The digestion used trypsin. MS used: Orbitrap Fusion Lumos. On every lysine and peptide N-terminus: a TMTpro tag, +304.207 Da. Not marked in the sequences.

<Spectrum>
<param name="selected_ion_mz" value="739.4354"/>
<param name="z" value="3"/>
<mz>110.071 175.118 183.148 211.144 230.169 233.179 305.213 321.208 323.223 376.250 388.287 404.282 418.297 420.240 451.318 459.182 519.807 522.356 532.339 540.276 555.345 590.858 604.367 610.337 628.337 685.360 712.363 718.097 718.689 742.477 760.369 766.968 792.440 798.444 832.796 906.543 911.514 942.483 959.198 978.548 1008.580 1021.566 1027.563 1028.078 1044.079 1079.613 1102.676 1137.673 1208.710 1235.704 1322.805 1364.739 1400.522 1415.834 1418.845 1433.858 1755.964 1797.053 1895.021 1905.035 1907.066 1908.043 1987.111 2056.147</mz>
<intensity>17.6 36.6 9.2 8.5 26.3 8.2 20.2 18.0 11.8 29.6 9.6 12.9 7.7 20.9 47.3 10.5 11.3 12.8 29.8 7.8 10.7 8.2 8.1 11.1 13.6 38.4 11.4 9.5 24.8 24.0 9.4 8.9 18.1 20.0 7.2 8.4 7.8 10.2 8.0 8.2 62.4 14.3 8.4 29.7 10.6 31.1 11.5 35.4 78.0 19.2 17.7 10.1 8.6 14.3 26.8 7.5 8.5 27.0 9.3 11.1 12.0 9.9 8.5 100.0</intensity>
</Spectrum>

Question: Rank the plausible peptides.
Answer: DKEGVAPLLGPASPTR
Probability correct: 99%

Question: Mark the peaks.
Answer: {"y1": 175.118, "whole tag": 305.213, "b1": 420.240, "b4^2": 519.807, "y6": 628.337, "y7": 685.360, "y8": 798.444, "y10": 1008.580, "b4-NH3": 1021.566, "y11": 1079.613, "b5": 1137.673, "b6": 1208.710, "y13": 1235.704, "y14": 1364.739, "b8": 1418.845, "y15": 1797.053}

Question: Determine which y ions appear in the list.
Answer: y1, y6, y7, y8, y10, y11, y13, y14 and y15.

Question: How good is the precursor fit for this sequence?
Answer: m/z calculated: 739.4347. Resulting error: +1.0 ppm.

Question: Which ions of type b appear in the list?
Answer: b1, b4, b5, b6 and b8.

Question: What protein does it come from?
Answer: Kinase (Itpkb, B2RXC2), residues 235 to 250.